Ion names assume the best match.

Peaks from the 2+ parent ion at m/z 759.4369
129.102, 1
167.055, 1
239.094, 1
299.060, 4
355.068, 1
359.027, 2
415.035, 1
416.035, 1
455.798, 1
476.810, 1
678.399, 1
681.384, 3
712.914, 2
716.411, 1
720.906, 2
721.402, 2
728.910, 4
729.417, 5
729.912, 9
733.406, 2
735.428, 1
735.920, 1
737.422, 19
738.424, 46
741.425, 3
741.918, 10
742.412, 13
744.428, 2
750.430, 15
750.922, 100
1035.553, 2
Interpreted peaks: 1035.553 = y10; 681.384 = y13++ +IGR; 476.810 = b8++; 678.399 = b12++; 712.914 = b13-H2O++; 750.430 = prec-H2O++; 750.922 = prec-NH3++
Best candidate: RIGRLVTRAAFNSG (confidence 0.90)
Modified residues: none
Error: +0.4 ppm
Explained intensity: 48%
From protein: Glyceraldehyde-3-phosphate dehydrogenase (GAPDH, P04406)
Position in protein: 13-26
Observed mass: 1516.859 Da

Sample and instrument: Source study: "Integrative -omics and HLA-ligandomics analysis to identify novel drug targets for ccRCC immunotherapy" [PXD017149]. Species of origin: Homo sapiens. Conditions of this sample: material: tumor tissue; clinical group: clear cell renal cell carcinoma; extract: HLA class II peptides (Tü39 and L243 immunoprecipitation). Measurement was carried out with no protease digestion. The fragmentation method was HCD, and the measurements were made on LTQ Orbitrap.